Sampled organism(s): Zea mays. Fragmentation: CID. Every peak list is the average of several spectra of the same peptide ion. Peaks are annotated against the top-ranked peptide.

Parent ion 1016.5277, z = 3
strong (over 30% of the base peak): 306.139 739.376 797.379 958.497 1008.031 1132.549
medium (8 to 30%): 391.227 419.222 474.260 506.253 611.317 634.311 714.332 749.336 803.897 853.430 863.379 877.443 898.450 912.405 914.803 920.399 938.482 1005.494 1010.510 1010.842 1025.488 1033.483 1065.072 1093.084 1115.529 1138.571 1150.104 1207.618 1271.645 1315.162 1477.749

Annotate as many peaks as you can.
474.260 is y4, 611.317 is y5, 797.379 is y7, 912.405 is y8, 1025.488 is y9, 1138.571 is y10, 1477.749 is y13, 739.376 is y13++, 803.897 is y14++, 853.430 is y15++, 958.497 is y17++, 1008.031 is y18++, 1093.084 is y20++, 1150.104 is y21++, 1207.618 is y22++, 1271.645 is y23++, 1315.162 is y24++, 914.803 is y25+++, 938.482 is y26+++, 306.139 is b3, 419.222 is b4, 506.253 is b5, 634.311 is b6, 749.336 is b7, 863.379 is b8, 920.399 is b9, 1033.483 is b10, 1132.549 is b11, 1115.529 is b11-NH3, 391.227 is a4, 1005.494 is a10, 1010.510 is precursor-H2O+++, 1010.842 is precursor-NH3+++

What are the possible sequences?
* YAAISQDNGLVPIVEPEILLDGEHGIER (prob. 99%)